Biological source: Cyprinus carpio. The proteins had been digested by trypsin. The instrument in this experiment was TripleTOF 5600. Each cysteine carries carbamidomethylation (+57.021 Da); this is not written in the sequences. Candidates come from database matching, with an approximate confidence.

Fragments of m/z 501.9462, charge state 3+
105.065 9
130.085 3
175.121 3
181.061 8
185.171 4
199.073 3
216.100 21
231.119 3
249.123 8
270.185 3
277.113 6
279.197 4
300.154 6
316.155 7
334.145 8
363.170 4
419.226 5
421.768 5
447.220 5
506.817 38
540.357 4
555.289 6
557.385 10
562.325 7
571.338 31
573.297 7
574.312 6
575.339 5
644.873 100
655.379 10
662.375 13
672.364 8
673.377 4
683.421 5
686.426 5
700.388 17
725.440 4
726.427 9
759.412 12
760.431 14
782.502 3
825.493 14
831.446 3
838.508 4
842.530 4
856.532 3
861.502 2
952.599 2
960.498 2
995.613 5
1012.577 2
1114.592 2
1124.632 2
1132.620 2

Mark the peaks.
ion	m/z
y1 +R	175.121
y4 +LIR	557.385
y4 2+	279.197
y7 +VAD	842.530
y7 2+	421.768
y9 2+ +GI	506.817
y10 2+ +E	571.338
y11 2+ +F	644.873
b2 +SQ	216.100
b3 +F	363.170
y4-NH3	540.357
y5-NH3	655.379
y6-H2O	725.440
y6-NH3	726.427
y7-NH3	825.493
y9-NH3	995.613
y10-NH3	1124.632
y10-H2O 2+	562.325
y12-NH3 2+	700.388
b2-NH3	199.073
int GIV	270.185

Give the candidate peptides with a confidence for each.
1. SQFEGIVADLIRR - near certain